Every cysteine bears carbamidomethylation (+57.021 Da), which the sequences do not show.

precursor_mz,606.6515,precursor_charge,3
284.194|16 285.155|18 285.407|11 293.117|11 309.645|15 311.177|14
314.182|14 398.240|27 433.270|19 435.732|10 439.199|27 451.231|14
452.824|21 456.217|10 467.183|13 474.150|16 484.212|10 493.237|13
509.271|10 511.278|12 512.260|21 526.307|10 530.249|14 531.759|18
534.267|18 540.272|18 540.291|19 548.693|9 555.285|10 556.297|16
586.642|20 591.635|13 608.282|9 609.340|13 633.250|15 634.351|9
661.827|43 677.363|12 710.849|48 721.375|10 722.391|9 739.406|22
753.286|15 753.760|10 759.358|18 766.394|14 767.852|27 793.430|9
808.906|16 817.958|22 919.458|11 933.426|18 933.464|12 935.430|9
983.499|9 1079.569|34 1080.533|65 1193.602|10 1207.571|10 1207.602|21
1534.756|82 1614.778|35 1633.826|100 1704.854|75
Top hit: LAVNVNQPNFSTEEKK
Probability: 0.99
Mods: none
Chemical formula: C79H128N22O27
Theoretical neutral mass: 1816.9319 Da
Matched intensity: 48%
Bond coverage: 8 of 15
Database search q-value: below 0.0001
Source protein: oxoglutarate dehydrogenase (succinyl-transferring) (SAMN05444388_101694, A0A1M6QCM0)
Species: Flavobacterium johnsoniae
Neutral mass: 1816.933 Da
Fragment annotation: 284.194 = b3; 285.155 = internal AVN; 398.240 = b4; 531.759 = y9-NH3++; 540.272 = y9++; 634.351 = y5; 710.849 = y12++; 721.375 = y6; 722.391 = b7-NH3; 739.406 = b7; 759.358 = y13-NH3++; 808.906 = y14-NH3++; 933.464 = b9-NH3; 1079.569 = b10-H2O; 1080.533 = b10-NH3; 1207.602 = y10; 1534.756 = y13; 1633.826 = y14; 1704.854 = y15

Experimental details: The sample comes from Flavobacterium johnsoniae. Sample conditions: medium: CYE medium. Protease for the digest: trypsin. The instrument used was timsTOF Pro.